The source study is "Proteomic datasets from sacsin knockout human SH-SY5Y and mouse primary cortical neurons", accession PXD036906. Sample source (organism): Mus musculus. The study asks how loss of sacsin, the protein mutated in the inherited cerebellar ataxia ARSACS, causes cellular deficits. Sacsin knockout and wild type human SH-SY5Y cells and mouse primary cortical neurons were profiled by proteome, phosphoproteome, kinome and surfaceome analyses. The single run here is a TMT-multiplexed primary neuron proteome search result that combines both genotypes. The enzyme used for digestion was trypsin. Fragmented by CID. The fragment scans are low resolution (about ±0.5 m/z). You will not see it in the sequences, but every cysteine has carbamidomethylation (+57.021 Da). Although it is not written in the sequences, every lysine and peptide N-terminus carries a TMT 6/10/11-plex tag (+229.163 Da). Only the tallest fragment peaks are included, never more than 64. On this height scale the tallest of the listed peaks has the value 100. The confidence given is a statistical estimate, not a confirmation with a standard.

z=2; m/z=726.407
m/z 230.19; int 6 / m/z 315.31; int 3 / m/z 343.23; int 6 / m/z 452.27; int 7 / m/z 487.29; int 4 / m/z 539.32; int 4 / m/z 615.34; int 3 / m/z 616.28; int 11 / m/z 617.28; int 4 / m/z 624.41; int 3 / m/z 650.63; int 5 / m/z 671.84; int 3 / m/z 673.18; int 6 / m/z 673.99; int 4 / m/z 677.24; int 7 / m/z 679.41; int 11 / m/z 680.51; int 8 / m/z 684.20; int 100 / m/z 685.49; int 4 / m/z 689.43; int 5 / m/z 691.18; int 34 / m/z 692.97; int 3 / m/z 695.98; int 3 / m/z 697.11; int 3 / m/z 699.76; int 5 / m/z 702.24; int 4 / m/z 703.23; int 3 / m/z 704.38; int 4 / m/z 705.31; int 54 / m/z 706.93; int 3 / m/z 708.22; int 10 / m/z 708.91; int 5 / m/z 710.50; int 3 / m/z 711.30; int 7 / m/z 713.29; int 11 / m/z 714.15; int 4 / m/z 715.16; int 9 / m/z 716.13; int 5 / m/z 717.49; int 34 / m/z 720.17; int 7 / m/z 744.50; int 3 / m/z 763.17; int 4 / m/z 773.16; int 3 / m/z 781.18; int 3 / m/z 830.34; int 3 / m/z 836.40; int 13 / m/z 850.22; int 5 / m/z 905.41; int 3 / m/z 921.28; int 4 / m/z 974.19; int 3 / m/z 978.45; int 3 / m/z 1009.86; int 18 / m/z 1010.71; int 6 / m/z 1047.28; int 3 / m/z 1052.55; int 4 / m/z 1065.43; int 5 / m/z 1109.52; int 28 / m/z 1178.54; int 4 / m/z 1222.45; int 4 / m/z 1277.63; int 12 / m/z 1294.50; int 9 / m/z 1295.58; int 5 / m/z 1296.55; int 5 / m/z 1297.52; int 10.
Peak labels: a1 at 315.31, b1 at 343.23, b3 at 487.29, b4 at 616.28, b4 iso1 at 617.28, y7 at 689.43, precursor-H2O²⁺ at 717.49, y8 at 836.40, b8 at 978.45, y10 at 1052.55, b9 at 1065.43, y11 at 1109.52, b10 at 1178.54, b11 at 1277.63
Leading candidate: IGSEFSAGSIVR
Reliability: secure
Modified residues: only the fixed ones
Cleavages seen: 9 of 11
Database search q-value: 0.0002